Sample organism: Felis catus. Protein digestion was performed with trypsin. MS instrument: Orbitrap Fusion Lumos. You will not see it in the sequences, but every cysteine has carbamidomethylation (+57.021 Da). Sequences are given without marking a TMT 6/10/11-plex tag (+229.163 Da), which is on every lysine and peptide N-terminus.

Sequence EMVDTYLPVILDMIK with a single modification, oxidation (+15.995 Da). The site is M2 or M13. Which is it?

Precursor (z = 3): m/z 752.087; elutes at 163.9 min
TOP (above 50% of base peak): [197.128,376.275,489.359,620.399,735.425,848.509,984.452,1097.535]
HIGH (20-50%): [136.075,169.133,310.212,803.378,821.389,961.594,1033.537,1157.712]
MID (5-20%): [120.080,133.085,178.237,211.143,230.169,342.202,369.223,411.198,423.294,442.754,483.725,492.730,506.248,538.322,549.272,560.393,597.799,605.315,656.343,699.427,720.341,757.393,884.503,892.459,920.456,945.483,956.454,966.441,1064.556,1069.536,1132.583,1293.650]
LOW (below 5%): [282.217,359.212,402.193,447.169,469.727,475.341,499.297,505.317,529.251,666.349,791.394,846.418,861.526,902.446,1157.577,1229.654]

There is a fit between y_4 at 735.425, b_6 at 984.452 and b_7 at 1097.535 and M2, and none between y_4 at 735.425, b_6 at 984.452 and b_7 at 1097.535 and M13. The site is M2, and the peptide is written EM[Oxidation]VDTYLPVILDMIK.

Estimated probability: 99%
Peaks accounted for:
y_1: 376.28
b_7: 1097.54
b_6: 984.45
y_2: 489.36
y_4: 735.43
int PV: 197.13
y_3: 620.40
y_5: 848.51
immonium Y: 136.08
b_5: 821.39
int PV-CO: 169.13
y_6: 961.59
y_8: 1157.71
int LPV: 310.21
b_5-H2O: 803.38
b_7-CH4SO: 1033.54
tag ion: 230.17
b_6-CH4SO: 920.46
b_4: 720.34
int PVILD: 538.32
b_9: 1293.65
int ILD: 342.20
b_3: 605.32
b_5-CH4SO: 757.39
b_4-CH4SO: 656.34
b_2: 506.25
b_6-H2O: 966.44
a_6: 956.45
a_7: 1069.54
int LPVI: 423.29
int LP: 211.14
b_1: 359.21
b_9-CH4SO: 1229.65